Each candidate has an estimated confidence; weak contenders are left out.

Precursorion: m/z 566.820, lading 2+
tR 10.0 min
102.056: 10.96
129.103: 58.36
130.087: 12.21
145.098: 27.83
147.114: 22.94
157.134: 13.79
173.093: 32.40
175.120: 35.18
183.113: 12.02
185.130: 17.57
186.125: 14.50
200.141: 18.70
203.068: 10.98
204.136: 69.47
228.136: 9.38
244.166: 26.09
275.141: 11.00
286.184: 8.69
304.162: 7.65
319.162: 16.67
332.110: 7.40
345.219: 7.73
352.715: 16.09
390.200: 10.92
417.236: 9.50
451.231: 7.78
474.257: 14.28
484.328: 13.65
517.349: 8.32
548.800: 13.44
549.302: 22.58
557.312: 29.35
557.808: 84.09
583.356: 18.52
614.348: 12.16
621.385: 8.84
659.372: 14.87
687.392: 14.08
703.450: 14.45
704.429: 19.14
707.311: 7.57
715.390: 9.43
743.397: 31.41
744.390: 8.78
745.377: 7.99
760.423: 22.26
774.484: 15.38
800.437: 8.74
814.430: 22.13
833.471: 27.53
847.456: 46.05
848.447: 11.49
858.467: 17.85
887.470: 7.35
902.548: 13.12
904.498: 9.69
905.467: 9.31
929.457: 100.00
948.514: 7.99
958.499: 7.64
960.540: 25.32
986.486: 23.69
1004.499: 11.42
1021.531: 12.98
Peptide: TALSTTGGVTPK
P(correct): 99%
Modifications: none | Matched intensity: 34% | Cleavages seen: 7 of 11 | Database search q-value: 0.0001 | Protein: Uncharacterized protein (DEACI_1926, A0A8S0W814) | Location: 245-256 | Organism: Acididesulfobacillus acetoxydans | Precursor neutral mass: 1131.625 Da
Interpreted peaks:
- 147.114: y1+
- 244.166: y2+
- 345.219: y3+
- 659.372: y7+
- 760.423: y8+
- 847.456: y9+
- 960.540: y10+
- 173.093: b2+
- 474.257: b5+
- 129.103: y1-H2O+
- 130.087: y1-NH3+
- 743.397: y8-NH3+
- 145.098: a2+
- 557.808: parent-H2O++
Likely interfering peptide: GRVLGMEADGK, charge 2, m/z 566.79; its peaks: y2+ 204.136, y3+ 319.162, y4+ 390.200, b6+ 614.348, y7+ 707.311, b8+ 814.430, b9+ 929.457

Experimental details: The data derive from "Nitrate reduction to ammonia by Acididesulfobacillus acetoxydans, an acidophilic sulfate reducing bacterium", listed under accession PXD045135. The sample was prepared from Acididesulfobacillus acetoxydans. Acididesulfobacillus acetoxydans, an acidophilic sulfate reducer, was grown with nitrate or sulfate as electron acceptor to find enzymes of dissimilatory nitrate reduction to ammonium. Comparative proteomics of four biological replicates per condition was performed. The sample: strain: DSM 29876; material: cells; medium: anoxic basal medium with glycerol and yeast extract; time: mid-exponential phase; treatment: sulfate as electron acceptor (20 mM sulfate). Cleavage enzyme: trypsin. Spectra from Orbitrap Exploris 480, fragmentation method HCD.